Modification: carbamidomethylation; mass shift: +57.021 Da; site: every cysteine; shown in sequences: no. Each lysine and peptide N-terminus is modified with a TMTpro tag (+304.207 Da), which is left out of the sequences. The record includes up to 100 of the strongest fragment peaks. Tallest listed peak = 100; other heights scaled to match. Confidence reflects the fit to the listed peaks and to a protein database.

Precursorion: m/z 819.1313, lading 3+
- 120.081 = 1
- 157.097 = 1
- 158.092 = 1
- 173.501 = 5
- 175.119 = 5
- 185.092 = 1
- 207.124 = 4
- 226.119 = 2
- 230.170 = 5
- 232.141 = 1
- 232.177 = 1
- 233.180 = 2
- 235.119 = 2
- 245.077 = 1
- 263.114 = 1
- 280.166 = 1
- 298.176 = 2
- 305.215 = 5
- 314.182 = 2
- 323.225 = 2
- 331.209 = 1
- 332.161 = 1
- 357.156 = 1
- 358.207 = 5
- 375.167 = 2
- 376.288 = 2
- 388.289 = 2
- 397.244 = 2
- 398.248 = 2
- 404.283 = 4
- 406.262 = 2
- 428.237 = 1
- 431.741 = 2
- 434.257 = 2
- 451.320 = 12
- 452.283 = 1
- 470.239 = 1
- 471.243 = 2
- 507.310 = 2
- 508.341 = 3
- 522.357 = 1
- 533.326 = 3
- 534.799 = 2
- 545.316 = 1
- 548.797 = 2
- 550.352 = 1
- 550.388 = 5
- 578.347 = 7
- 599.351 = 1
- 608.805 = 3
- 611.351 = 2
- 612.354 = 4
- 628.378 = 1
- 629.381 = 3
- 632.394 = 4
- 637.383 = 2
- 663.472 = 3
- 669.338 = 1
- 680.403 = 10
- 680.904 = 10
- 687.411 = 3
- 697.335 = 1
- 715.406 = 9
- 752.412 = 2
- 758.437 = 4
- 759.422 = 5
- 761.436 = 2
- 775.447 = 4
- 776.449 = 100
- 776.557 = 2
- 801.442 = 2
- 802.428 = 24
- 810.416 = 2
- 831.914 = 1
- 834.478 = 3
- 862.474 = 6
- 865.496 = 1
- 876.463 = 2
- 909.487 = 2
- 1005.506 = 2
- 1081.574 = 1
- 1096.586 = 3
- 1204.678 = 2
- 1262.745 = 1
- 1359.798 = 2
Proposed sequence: TTAHFPHPPQCTLLVK
Confidence in the match: very high, 99%
Next best: -
PTMs: only the fixed ones
Calculated mass: 2454.3703 Da
Matched intensity: 29%
Backbone bonds with an ion: 11 of 15
Source protein: ER membrane protein complex subunit 1 (Emc1, A0A8I5ZYA8)
Location: 580-595
Species: Rattus norvegicus
Precursor neutral mass: 2454.372 Da
Stretches of unproven order: P6-H7, P9-T12
Ion assignments:
451.320: y1
550.388: y2
663.472: y3
776.557: y4
1262.745: y8
1359.798: y9
680.403: y9^2
406.262: b1
507.310: b2
578.347: b3
715.406: b4
358.207: b4^2
862.474: b5
431.741: b5^2
1096.586: b7
548.797: b7^2
550.352: a3
687.411: a4
834.478: a5
357.156: int. CTL-18
375.167: int. CTL
697.335: int. PPQCTL
120.081: F immonium
305.215: cleaved tag
680.904: y9^2 M+1

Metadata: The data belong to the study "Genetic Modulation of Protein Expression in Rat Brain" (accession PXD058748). Source organism: Rattus norvegicus. Sample details: material: whole brain. Enzyme used for proteolysis: trypsin. Acquisition: HCD on Orbitrap Fusion.